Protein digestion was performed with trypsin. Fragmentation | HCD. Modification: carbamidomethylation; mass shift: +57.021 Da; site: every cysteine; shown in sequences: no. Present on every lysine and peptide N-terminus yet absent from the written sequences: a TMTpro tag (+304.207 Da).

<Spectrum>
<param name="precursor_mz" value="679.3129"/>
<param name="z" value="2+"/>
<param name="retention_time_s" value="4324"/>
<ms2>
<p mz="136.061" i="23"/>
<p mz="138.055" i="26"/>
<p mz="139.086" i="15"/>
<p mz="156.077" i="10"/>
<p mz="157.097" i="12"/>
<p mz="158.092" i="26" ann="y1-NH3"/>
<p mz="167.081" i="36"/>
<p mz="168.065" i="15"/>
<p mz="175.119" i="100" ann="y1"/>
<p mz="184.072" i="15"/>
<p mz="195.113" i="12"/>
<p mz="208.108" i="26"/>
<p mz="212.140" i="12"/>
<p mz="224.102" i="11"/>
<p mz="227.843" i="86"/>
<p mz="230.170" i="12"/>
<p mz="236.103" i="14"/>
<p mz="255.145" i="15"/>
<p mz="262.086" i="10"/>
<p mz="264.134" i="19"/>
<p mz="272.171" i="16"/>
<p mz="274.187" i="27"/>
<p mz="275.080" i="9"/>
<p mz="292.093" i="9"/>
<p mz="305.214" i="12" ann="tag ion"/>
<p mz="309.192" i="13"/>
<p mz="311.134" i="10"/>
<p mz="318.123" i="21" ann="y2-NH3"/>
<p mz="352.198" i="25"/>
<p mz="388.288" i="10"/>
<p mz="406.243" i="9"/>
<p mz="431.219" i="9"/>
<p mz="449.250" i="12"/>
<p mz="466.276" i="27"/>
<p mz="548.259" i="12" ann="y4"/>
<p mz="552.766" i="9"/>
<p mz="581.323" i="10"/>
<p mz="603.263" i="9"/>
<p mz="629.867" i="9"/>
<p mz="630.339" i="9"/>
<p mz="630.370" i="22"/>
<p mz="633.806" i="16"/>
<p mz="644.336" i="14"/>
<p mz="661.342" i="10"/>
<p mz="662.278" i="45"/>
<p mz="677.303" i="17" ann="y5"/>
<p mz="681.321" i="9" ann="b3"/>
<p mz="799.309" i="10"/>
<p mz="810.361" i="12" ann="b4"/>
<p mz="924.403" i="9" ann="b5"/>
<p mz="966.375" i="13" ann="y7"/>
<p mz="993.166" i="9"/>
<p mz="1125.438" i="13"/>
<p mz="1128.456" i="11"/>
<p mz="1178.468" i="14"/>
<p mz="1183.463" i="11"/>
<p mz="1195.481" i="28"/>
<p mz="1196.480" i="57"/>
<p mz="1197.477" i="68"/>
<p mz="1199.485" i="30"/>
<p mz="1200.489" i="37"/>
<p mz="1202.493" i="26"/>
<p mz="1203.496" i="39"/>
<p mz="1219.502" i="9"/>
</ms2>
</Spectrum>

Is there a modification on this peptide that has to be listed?
No, there is none to report.

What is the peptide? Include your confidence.
SCEENVCR
ID confidence: 0.99